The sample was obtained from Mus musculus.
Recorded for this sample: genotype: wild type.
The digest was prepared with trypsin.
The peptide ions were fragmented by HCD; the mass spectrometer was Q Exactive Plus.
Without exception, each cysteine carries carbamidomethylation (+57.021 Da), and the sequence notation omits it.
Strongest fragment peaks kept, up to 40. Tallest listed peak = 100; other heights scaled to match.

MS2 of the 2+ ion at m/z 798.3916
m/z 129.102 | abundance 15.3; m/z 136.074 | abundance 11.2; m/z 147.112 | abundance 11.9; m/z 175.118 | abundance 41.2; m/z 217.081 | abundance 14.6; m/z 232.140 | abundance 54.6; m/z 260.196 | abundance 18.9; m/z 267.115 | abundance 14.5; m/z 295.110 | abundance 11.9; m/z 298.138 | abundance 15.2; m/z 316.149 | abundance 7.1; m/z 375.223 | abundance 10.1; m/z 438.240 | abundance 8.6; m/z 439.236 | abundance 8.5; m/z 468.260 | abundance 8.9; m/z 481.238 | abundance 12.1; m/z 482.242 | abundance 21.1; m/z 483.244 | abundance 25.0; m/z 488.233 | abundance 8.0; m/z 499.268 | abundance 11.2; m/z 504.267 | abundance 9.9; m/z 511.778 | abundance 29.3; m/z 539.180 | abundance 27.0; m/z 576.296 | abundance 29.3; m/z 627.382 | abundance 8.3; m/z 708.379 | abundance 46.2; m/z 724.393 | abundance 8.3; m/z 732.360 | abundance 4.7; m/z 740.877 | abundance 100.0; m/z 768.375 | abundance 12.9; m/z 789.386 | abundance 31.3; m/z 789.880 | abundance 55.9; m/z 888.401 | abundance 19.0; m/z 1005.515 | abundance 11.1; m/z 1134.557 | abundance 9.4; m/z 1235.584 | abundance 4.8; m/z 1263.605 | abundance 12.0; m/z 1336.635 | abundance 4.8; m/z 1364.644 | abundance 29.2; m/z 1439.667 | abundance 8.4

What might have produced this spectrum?
DTVEESARPHLEGR
Chance of being right: 99%

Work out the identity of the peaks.
y1 175.118
b2 217.081
y2 232.140
b3-H2O 298.138
b3 316.149
y8^2 468.260
y9^2 511.778
y10^2 576.296
y6 708.379
y13-NH3^2 732.360
y13^2 740.877
p-H2O^2 789.386
p-NH3^2 789.880
b8 888.401
y9-NH3 1005.515
y10-NH3 1134.557
y11-NH3 1263.605
b12 1364.644

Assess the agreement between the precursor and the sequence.
From the calculated m/z, 798.3922, an error of -0.8 ppm follows.

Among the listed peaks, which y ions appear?
y1, y2, y6, y8, y9, y10 and y13.

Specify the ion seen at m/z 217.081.
What appears at m/z 217.081 is b2, namely the first 2 residues (DT), charge 1+.

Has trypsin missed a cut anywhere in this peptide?
None.